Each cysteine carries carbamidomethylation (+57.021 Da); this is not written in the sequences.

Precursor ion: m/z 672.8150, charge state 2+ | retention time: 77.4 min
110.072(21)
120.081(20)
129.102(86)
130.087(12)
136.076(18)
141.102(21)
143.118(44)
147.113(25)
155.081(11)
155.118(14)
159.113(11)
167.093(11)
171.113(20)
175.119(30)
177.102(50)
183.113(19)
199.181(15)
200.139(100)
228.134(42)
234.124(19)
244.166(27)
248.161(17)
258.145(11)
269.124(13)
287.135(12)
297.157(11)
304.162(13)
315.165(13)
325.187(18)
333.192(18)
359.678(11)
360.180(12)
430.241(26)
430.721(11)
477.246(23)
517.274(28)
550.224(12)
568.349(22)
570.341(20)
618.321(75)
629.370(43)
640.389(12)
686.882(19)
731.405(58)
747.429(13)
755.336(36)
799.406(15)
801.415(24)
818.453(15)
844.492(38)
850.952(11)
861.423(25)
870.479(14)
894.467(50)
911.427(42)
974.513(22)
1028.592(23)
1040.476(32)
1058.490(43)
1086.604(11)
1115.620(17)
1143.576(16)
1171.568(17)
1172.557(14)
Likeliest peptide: ATNFGVYDGSWK [confident, 99%]
PTMs: none | Calculated monoisotopic mass: 1343.6146 Da | Precursor error: +0.6 ppm | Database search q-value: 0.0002 | Precursor neutral mass: 1343.615 Da | Order taken from the database: A1-N3, G5-V6, Y7-D8, G9-S10
Ions assigned:
- 120.081: imm(F)
- 129.102: y1-H2O
- 130.087: y1-NH3
- 136.076: imm(Y)
- 147.113: y1
- 155.081: b2-H2O
- 269.124: b3-H2O
- 287.135: b3
- 333.192: y2
- 477.246: y4
- 755.336: y6
- 911.427: y8
- 1040.476: y9-H2O
- 1058.490: y9
Likely co-fragmented peptide: LSGIICTIGPASR, 2+, precursor 672.87. Ions: y1 175.119, b3 258.145, y4 430.241, y8 861.423, y9 974.513

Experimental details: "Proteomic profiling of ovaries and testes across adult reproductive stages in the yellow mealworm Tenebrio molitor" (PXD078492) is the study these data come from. The sample derives from Tenebrio molitor. Conditions of this sample: material: ovary; time: 1 days post-eclosion. Cleavage enzyme: trypsin. The peptide ions were fragmented by HCD; the mass spectrometer was Q Exactive HF.